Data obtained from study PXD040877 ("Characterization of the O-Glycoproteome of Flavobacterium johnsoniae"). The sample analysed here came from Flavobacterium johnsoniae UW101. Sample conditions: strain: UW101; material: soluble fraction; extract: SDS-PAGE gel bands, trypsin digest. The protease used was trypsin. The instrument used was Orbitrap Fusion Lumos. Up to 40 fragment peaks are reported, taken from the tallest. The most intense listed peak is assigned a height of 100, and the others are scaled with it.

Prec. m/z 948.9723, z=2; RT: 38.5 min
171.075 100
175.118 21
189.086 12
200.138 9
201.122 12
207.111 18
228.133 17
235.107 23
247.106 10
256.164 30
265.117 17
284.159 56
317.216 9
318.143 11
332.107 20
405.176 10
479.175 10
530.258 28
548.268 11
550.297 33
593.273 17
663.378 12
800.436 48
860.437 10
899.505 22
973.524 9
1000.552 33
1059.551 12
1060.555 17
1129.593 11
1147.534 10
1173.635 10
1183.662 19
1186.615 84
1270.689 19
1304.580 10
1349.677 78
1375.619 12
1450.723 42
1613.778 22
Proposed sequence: (+26)-SGIYTYGETVHIFVER (85%)
PTMs: an acetaldehyde adduct on the N-terminus
Precursor error: -6.2 ppm
Matched intensity: 70%
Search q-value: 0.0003
Source protein: 4-hydroxyphenylpyruvate dioxygenase (Fjoh_0729, A5FM06)
Residues: 142-157
Protein's organism: Flavobacterium johnsoniae
Assignments: 171.075 = b2+, 175.118 = y1+, 201.122 = int TV, 247.106 = int YT-H2O, 256.164 = a3+, 265.117 = int YT, 284.159 = b3+, 530.258 = b5-H2O+, 548.268 = b5+, 550.297 = y4+, 663.378 = y5+, 800.436 = y6+, 899.505 = y7+, 1000.552 = y8+, 1129.593 = y9+, 1186.615 = y10+, 1349.677 = y11+, 1450.723 = y12+, 1613.778 = y13+